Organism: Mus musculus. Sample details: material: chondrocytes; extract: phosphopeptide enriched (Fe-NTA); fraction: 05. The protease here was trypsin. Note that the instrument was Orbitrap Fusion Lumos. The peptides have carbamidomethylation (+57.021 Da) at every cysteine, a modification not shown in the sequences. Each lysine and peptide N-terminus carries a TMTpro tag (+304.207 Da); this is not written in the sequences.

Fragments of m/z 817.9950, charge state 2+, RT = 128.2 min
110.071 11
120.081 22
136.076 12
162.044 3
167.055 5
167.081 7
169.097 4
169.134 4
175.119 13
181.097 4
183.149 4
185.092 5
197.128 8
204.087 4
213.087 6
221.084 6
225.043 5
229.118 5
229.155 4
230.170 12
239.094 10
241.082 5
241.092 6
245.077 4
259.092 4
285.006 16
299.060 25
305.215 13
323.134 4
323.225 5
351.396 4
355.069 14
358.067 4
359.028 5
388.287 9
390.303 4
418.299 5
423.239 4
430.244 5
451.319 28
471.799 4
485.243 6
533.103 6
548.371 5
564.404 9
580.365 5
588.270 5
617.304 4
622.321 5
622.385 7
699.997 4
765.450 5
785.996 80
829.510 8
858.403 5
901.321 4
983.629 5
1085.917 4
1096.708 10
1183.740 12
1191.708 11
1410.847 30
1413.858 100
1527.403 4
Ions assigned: 175.119 y1 +R; 983.629 y8; 1096.708 y9 +L; 1183.740 y10 +S; 765.450 b4; 829.510 b5-CH4SO; 785.996 precursor-CH4SO^2; 305.215 tag ion
Putative peptide: M[Oxidation]SLLQLVEILR
How sure: 90%
Elemental formula: C67[13C]7H132N16[15N]2O20S; Backbone bonds with an ion: 5 of 10; Precursor neutral mass: 1633.975 Da; Residues whose order the peaks leave open: Q5-L10